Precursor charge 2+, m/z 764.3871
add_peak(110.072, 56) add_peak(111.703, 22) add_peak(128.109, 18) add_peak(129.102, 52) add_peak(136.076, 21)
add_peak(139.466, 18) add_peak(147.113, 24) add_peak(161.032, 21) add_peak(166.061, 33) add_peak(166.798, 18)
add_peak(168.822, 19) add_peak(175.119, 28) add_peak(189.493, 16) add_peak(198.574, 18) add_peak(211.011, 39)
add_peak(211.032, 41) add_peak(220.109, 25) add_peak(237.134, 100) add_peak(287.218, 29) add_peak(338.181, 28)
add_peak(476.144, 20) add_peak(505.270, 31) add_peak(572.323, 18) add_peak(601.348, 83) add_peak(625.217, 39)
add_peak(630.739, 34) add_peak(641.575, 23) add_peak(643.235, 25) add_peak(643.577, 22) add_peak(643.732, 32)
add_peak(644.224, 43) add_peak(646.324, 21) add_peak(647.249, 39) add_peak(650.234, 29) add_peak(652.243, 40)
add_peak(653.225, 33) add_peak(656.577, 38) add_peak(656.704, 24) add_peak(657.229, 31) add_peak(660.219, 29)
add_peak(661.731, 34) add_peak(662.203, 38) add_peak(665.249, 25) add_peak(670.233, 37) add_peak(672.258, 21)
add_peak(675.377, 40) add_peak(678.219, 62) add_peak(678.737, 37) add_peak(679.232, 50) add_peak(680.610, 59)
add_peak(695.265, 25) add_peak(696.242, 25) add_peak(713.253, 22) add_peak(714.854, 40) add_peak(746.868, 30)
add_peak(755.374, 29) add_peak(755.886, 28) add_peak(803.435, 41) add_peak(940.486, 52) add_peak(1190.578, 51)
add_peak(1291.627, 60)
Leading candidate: VHTSYHQAVTATGR (prob. 99%)
Explained intensity: 29%
Bond coverage: 8 of 13
Measured neutral mass: 1526.760 Da
Stretches of unproven order: S4-Y5, A8-V9, T10-G13
Assignments:
b2 237.134
y12 1291.627
imm H 110.072
y9 940.486
y11 1190.578
y8 803.435
y7 675.377
y13²⁺ 714.854
y5 505.270
prec-H2O²⁺ 755.374
b3 338.181
y1 175.119
imm Y 136.076
y12²⁺ 646.324

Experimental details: Digested with trypsin. The spectra were recorded on Q Exactive HF.